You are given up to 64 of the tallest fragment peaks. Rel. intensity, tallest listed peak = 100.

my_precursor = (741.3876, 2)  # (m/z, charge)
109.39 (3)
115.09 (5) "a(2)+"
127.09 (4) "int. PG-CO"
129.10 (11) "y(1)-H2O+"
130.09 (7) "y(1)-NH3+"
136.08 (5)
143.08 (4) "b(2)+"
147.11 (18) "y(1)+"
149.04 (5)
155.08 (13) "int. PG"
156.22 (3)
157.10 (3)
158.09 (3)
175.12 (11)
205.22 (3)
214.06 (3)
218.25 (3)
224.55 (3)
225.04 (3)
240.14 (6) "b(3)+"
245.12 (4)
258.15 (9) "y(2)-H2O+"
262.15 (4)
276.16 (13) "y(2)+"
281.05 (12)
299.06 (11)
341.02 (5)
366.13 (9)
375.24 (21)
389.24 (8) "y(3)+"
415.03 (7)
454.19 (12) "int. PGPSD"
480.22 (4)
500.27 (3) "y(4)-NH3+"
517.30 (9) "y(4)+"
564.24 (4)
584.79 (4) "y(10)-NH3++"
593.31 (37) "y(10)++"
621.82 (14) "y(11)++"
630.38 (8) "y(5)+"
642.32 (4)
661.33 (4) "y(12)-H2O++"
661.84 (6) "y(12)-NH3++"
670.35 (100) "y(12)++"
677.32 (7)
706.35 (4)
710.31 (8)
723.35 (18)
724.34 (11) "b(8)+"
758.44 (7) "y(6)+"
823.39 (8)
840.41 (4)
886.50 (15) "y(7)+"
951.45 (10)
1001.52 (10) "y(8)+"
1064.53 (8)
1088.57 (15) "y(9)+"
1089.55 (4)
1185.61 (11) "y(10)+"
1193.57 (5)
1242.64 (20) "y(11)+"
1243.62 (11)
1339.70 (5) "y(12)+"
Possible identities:
#1 AAPGPSDQQLQIEK, 0.99
Share of listed intensity explained: 64% | Cleavages seen: 12 of 13 | Taxon: Saccharomyces cerevisiae | Observed mass: 1480.761 Da | Order taken from the database: none

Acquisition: Organism of origin: Saccharomyces cerevisiae. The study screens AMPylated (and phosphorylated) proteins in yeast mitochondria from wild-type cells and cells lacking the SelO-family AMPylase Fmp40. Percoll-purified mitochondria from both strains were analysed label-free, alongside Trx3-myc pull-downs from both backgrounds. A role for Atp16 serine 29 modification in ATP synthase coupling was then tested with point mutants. Experimental condition: material: mitochondria; genotype: wild type; method: Orbitrap Exploris 480, DDA positive mode. Protein cleavage by trypsin. Spectra were acquired by HCD fragmentation.